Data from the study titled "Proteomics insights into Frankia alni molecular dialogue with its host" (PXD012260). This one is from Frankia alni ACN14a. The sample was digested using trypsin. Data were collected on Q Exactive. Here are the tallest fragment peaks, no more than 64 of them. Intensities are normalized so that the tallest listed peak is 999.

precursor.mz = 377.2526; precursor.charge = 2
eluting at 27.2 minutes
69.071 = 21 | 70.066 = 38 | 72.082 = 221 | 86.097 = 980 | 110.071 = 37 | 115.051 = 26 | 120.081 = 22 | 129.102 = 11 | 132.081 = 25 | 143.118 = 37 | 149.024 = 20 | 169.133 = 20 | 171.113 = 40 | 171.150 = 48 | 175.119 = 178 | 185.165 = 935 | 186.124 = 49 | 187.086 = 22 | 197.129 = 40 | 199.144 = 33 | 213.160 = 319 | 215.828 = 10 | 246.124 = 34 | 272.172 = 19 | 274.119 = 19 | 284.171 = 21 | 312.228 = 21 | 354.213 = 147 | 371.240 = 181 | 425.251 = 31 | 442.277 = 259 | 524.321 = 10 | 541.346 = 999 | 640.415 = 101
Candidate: IVVAPVR, probability 90%; alternatively LVVAPVR, probability 10%
The sequence fits with Ile and with Leu.
Formula: C35H64N10O8
Error: -0.3 ppm
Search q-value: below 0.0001
Residues the ladder does not order: P5-V6
Identified fragments under the best match: 175.12: y1, 371.24: y3, 442.28: y4, 541.35: y5, 640.42: y6, 213.16: b2, 312.23: b3, 354.21: y3-NH3, 425.25: y4-NH3, 524.32: y5-NH3, 185.17: a2, 143.12: int. VA-CO, 169.13: int. PV-CO, 171.11: int. VA, 171.15: int. VV-CO, 197.13: int. PV, 199.14: int. VV, 70.07: P immonium, 72.08: V immonium, 86.10: L/I immonium